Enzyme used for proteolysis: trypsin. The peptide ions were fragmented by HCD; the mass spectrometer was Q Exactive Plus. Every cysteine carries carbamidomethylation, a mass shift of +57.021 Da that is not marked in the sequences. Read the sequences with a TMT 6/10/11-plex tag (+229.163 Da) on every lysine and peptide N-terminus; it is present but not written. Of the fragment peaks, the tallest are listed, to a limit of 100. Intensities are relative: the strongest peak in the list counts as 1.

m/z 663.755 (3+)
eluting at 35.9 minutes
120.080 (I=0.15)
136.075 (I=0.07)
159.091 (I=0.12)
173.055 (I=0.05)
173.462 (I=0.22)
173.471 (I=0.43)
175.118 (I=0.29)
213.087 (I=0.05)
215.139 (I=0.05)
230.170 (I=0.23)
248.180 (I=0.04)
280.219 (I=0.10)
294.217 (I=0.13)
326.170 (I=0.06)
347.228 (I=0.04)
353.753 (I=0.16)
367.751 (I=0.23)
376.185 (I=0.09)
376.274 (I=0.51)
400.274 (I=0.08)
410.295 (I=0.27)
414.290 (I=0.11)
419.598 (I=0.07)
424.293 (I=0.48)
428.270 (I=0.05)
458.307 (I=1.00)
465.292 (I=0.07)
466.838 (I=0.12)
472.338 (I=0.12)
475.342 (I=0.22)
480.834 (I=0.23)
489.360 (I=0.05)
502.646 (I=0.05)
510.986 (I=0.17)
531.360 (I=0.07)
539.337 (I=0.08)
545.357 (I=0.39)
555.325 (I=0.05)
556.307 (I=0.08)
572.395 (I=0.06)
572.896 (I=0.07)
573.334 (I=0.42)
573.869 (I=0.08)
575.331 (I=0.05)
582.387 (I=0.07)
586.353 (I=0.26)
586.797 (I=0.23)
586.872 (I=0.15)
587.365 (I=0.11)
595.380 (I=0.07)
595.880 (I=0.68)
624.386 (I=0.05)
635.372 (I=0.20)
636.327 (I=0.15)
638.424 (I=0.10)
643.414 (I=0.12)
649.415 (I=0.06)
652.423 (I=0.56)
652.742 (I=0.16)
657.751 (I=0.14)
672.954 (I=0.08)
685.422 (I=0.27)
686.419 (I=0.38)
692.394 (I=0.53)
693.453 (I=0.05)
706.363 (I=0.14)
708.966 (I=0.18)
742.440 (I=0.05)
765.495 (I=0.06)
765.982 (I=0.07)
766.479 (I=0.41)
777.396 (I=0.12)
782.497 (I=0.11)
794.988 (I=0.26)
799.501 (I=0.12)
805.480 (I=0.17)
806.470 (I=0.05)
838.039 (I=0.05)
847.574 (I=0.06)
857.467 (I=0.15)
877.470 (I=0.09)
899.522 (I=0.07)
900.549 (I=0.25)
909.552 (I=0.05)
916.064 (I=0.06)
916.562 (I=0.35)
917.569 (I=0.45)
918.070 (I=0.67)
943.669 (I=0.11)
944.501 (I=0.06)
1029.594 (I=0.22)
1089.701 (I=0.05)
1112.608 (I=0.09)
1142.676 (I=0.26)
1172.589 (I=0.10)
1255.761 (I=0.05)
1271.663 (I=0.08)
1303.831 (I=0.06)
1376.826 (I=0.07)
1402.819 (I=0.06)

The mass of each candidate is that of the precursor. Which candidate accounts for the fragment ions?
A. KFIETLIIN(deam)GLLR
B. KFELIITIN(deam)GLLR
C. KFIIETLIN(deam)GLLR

C fits best. b and y ions with a match: 19 for A, 16 for B and 23 for C.

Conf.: very strong
Peak annotations:
m/z 120.080: imm. F
m/z 173.055: N(deam)G internal
m/z 175.118: y1
m/z 215.139: TL internal
m/z 230.170: tag ion
m/z 294.217: b1^2
m/z 367.751: b2^2
m/z 424.293: b3^2
m/z 458.307: y4
m/z 480.834: b4^2
m/z 545.357: b5^2
m/z 556.307: y5-NH3
m/z 573.334: y5
m/z 586.872: b6-H2O^2
m/z 587.365: b6-NH3^2
m/z 595.880: b6^2
m/z 643.414: b7-H2O^2
m/z 652.423: b7^2
m/z 657.751: p-H2O^3
m/z 686.419: y6
m/z 708.966: b8^2
m/z 766.479: b9^2
m/z 794.988: b10^2
m/z 799.501: y7
m/z 847.574: b3
m/z 900.549: y8
m/z 1029.594: y9
m/z 1089.701: b5
m/z 1142.676: y10
m/z 1255.761: y11
m/z 1303.831: b7
m/z 1402.819: y12